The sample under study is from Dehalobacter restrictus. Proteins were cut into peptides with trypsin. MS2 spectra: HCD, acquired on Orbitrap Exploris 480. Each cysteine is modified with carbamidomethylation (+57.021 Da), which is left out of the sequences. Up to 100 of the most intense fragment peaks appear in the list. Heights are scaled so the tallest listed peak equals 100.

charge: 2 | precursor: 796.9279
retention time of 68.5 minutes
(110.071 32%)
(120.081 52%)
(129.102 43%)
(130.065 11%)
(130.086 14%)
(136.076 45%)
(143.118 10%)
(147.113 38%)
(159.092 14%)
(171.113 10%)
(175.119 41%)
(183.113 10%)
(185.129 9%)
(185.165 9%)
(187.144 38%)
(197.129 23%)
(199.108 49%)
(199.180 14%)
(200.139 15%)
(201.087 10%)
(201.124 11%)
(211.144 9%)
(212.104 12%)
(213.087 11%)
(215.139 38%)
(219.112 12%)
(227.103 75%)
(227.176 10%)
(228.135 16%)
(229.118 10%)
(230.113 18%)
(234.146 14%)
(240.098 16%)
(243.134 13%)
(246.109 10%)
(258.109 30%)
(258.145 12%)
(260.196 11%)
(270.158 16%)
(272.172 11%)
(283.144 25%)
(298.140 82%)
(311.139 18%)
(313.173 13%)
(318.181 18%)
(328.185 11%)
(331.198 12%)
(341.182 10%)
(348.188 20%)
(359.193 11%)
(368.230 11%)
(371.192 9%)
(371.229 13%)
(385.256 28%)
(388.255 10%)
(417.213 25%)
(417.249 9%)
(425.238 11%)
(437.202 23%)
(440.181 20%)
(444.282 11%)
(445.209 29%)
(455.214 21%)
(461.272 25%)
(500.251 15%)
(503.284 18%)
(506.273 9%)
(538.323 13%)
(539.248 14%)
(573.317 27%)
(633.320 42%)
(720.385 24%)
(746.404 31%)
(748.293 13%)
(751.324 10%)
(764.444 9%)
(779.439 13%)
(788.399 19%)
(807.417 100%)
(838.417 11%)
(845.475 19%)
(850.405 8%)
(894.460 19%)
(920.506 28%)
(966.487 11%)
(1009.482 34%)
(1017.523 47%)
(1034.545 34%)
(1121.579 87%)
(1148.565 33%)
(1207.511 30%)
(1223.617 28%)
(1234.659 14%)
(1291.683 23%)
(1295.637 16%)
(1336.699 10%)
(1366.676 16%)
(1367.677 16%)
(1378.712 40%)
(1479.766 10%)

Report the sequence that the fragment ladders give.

Neutral precursor mass: 1591.841 Da, from m/z 796.9279 at charge 2+.

y series from the C-terminal end, starting value H2O + H+ (19.018):
y1 175.119: +156.101 = R
y3 385.256: +210.137 = a mass that would fit L/I + P
y5 573.317: +188.061 = a mass that would fit G + M, or S + T
y6 720.385: +147.068 = F
y7 807.417: +87.032 = S
y8 920.506: +113.089 = L/I
y9 1034.545: +114.039 = N
y10 1121.579: +87.034 = S
y11 1234.659: +113.080 = L/I
y12 1291.683: +57.024 = G
y13 1378.712: +87.029 = S
y14 1479.766: +101.054 = T
Whole peptide (MH+) minus the last y ion: 113.08 = L/I

b ladder from the N-terminus, baseline proton = 1.007:
b2 215.139: +214.132 = a mass that would fit L/I + T
b4 359.193: +144.054 = a mass that would fit G + S

The steps fix LTSGLSNLSF[188.061 Da][210.137 Da]R, where a mass stands for residues that they leave open. Read L as L or I.

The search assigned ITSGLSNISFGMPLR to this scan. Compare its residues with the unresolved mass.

GM accounts for the 188.061 gap (calc. 188.062).
PL accounts for the 210.137 gap (calc. 210.137).
Whole peptide: calculated 1591.839 Da, measured 1591.841.

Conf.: 99%
Interpreted peaks: 120.081: Imm-F; 175.119: y1; 187.144: a2; 197.129: b2-H2O; 215.139: b2; 246.109: internal TSG; 258.145: internal SGL; 331.198: a4; 341.182: b4-H2O; 359.193: b4; 368.230: y3-NH3; 385.256: y3; 573.317: y5; 720.385: y6; 807.417: y7; 920.506: y8; 1017.523: y9-NH3; 1034.545: y9; 1121.579: y10; 1234.659: y11; 1291.683: y12; 1378.712: y13; 1479.766: y14